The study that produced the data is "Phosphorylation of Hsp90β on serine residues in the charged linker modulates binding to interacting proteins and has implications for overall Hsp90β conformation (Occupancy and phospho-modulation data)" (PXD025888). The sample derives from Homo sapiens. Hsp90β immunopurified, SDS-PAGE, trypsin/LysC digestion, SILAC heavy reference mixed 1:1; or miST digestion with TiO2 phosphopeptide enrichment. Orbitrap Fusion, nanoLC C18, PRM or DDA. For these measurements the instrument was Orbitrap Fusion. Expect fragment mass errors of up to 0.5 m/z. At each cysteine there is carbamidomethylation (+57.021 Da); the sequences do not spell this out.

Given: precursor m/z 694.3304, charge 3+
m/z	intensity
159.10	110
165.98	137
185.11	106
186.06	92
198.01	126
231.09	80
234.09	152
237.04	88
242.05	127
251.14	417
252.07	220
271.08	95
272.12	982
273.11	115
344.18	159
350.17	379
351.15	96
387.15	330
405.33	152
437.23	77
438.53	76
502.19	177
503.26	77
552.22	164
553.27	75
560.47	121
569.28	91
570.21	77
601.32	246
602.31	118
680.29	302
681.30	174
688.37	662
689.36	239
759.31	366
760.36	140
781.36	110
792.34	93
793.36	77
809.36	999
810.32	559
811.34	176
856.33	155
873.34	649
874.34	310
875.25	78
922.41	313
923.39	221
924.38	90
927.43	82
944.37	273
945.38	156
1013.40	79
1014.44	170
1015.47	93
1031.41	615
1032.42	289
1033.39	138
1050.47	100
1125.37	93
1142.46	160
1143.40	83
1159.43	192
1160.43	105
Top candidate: IHVSDQELQSANASVDDSR[Label:13C(6)15N(4)]
Confidence: high, 99%
Modified residues: a heavy SILAC label on R19
Chemical formula: C77[13C]6H135N23[15N]4O35
Calculated mass: 2079.9697 Da
Precursor mass error: -0.1 ppm
Backbone bonds with an ion: 16 of 18
Order not shown by the fragments: I1-H2, A13-S14
Ion assignments:
159.10	110	?
165.98	137	?
185.11	106	y1
186.06	92	?
198.01	126	?
231.09	80	?
234.09	152	?
237.04	88	?
242.05	127	?
251.14	417	b2
252.07	220	?
271.08	95	?
272.12	982	y2
273.11	115	?
344.18	159	?
350.17	379	b3
351.15	96	b3 M+1
387.15	330	y3
405.33	152	b7^2
437.23	77	b4
438.53	76	?
502.19	177	y4
503.26	77	y4 M+1
552.22	164	b5
553.27	75	b5 M+1
560.47	121	b10-H2O^2
569.28	91	b10^2
570.21	77	?
601.32	246	y5
602.31	118	y5 M+1
680.29	302	b6
681.30	174	b6 M+1
688.37	662	?
689.36	239	?
759.31	366	y7
760.36	140	y7 M+1
781.36	110	a7 or b15-H2O^2
792.34	93	b7-NH3
793.36	77	?
809.36	999	b7
810.32	559	b7 M+1
811.34	176	?
856.33	155	y8-NH3
873.34	649	y8
874.34	310	y8 M+1
875.25	78	?
922.41	313	b8
923.39	221	b8 M+1
924.38	90	?
927.43	82	?
944.37	273	y9
945.38	156	y9 M+1
1013.40	79	y10-H2O
1014.44	170	y10-NH3
1015.47	93	y10-NH3 M+1
1031.41	615	y10
1032.42	289	y10 M+1
1033.39	138	?
1050.47	100	b9
1125.37	93	?
1142.46	160	y11-NH3
1143.40	83	y11-NH3 M+1
1159.43	192	y11
1160.43	105	y11 M+1